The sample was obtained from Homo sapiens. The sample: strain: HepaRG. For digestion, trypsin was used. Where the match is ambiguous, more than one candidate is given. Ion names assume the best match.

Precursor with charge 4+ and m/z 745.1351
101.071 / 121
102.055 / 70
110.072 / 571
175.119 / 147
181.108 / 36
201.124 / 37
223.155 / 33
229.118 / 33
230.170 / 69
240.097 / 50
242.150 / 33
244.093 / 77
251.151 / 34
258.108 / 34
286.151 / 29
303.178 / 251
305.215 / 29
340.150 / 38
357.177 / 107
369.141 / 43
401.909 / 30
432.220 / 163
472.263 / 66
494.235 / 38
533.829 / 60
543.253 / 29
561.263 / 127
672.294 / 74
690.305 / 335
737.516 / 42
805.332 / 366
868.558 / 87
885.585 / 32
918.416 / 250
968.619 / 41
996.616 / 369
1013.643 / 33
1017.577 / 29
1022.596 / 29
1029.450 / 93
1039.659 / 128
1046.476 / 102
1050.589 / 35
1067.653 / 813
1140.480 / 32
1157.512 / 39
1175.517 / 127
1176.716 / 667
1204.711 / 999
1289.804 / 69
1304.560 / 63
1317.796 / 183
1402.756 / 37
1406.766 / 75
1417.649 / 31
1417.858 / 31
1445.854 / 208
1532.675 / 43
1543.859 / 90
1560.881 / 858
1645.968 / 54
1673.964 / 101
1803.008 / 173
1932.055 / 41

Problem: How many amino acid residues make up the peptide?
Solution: A total of 20 residues.

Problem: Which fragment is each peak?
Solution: 175.119: y1 +R, 303.178: y3 +GA, 432.220: y4 +E, 561.263: y5 +E, 690.305: y6 +E, 805.332: y7 +D, 918.416: y8 +L, 1046.476: y9 +Q, 1175.517: y10 +E, 1304.560: y11 +E, 1417.649: y12 +L, 1532.675: y13 +D, 737.516: b1 +(tmtpro)-K(tmtpro), 868.558: b2 +M, 996.616: b3 +Q, 1067.653: b4 +A, 1204.711: b5 +H, 1317.796: b6 +I, 1445.854: b7 +Q, 1560.881: b8 +D, 1673.964: b9 +L, 1803.008: b10 +E, 1932.055: b11 +E, 286.151: y3-NH3, 543.253: y5-H2O, 672.294: y6-H2O, 1029.450: y9-NH3, 1157.512: y10-H2O, 1543.859: b8-NH3, 968.619: a3, 1039.659: a4, 1176.716: a5, 1289.804: a6, 1417.858: a7, 1645.968: a9, 201.124: internal-DL-CO, 223.155: internal-HI-CO, 229.118: internal-DL, 240.097: internal-EQ-H2O, 242.150: internal-IQ, 244.093: internal-QD, 251.151: internal-HI, 258.108: internal-EQ, 357.177: internal-IQD, 494.235: internal-HIQD, 101.071: immonium Q, 102.055: immonium E, 110.072: immonium H, 305.215: cleaved tag

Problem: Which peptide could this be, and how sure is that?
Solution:
* (tmtpro)-K(tmtpro)MQAHIQDLEEQLDEEEGAR (very high)

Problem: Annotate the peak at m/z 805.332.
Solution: m/z 805.332 is identified as y7, representing the last 7 residues (DEEEGAR), charge 1+.

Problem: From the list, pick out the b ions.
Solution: b1, b2, b3, b4, b5, b6, b7, b8, b9, b10 and b11.

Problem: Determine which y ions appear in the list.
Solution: y1, y3, y4, y5, y6, y7, y8, y9, y10, y11, y12 and y13.